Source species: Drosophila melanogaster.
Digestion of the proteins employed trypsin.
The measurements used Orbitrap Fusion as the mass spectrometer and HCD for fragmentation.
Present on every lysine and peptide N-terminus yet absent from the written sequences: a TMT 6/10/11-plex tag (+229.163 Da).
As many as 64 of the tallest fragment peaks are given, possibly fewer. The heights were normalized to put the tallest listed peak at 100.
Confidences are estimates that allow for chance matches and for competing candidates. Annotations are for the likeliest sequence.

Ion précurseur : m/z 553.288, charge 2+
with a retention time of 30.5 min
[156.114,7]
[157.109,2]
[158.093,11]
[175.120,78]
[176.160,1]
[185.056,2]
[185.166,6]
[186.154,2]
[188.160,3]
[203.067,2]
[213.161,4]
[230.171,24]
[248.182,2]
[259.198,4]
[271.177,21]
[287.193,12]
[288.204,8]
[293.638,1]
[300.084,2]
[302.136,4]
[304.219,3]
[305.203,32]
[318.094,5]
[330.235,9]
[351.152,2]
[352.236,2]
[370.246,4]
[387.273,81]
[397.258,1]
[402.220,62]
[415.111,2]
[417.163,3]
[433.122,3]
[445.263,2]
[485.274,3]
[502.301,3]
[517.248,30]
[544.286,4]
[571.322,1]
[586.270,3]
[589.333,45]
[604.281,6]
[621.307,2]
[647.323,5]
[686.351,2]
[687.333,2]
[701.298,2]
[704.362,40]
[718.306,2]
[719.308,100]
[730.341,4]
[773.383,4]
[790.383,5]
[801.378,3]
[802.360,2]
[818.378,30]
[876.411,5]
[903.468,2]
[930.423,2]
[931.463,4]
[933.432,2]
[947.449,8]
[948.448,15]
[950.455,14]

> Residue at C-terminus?
Arginine (R).

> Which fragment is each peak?
m/z 157.109: y1-H2O
m/z 158.093: y1-NH3
m/z 175.120: y1
m/z 185.056: DS-H2O internal
m/z 185.166: VI-CO internal
m/z 203.067: DS internal
m/z 213.161: VI internal
m/z 230.171: tag ion
m/z 259.198: a1
m/z 271.177: y2-NH3
m/z 287.193: b1
m/z 288.204: y2
m/z 300.084: DDS-H2O internal
m/z 302.136: SDV internal
m/z 318.094: DDS internal
m/z 370.246: y3-NH3
m/z 387.273: y3
m/z 402.220: b2
m/z 417.163: DSDV internal
m/z 433.122: DDSD internal
m/z 485.274: y4-NH3
m/z 502.301: y4
m/z 517.248: b3
m/z 544.286: precursor-H2O²⁺
m/z 571.322: y5-H2O
m/z 586.270: b4-H2O
m/z 589.333: y5
m/z 604.281: b4
m/z 686.351: y6-H2O
m/z 687.333: y6-NH3
m/z 701.298: b5-H2O
m/z 704.362: y6
m/z 719.308: b5
m/z 790.383: a6
m/z 801.378: y7-H2O
m/z 802.360: y7-NH3
m/z 818.378: b6
m/z 903.468: a7
m/z 931.463: b7

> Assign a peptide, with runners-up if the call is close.
GDDSDVIR (near certain)

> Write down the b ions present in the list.
b1, b2, b3, b4, b5, b6 and b7.

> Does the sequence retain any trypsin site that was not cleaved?
It has none.

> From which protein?
NADH dehydrogenase [ubiquinone] 1 alpha subcomplex subunit 9, mitochondrial (CG6020-RA, A0A024E3A5), residues 96 to 103 (other genes whose proteins hold it: 1).